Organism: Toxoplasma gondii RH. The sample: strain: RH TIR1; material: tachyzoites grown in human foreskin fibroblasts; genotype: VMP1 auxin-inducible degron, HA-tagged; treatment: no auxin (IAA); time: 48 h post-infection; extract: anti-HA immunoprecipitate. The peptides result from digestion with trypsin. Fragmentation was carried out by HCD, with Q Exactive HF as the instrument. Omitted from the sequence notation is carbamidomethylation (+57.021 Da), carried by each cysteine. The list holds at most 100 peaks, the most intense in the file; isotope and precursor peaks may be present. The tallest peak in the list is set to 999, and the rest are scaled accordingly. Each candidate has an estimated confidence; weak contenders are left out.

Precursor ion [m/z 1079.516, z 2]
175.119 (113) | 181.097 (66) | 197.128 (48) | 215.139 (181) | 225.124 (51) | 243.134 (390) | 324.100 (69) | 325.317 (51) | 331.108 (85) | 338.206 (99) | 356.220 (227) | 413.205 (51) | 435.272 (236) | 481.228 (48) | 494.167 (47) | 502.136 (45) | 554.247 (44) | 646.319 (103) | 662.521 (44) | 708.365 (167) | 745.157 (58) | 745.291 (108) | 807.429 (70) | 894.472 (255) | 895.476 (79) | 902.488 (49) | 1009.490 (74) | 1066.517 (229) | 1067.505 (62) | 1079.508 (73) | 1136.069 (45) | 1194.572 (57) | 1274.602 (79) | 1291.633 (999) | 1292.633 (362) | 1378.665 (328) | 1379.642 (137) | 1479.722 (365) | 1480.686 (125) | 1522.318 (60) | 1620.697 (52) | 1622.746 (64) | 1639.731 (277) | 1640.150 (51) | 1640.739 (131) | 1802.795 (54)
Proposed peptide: ELLYCTSPQGDSVSADFLR - 99%
PTMs: only the fixed ones
Formula: C93H144N24O33S
Bond coverage: 14 of 18
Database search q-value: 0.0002
From protein: Uncharacterized protein (BN1205_033810, A0A125YIU6)
Position in protein: 102-120
Species: Toxoplasma gondii
Observed mass: 2157.017 Da
Order taken from the database: E1-L2, S14-D16, F17-L18
Fragment ions: 175.119 y1 | 215.139 a2 | 225.124 b2-H2O | 243.134 b2 | 324.100 internal YC | 338.206 b3-H2O | 356.220 b3 | 435.272 y3 | 646.319 y12++ | 708.365 y6 | 807.429 y7 | 894.472 y8 | 895.476 y8 13C | 1009.490 y9 | 1066.517 y10 | 1079.508 precursor++ | 1194.572 y11 | 1274.602 y12-NH3 | 1291.633 y12 | 1292.633 y12 13C | 1378.665 y13 | 1479.722 y14 | 1639.731 y15 | 1640.739 y15 13C | 1802.795 y16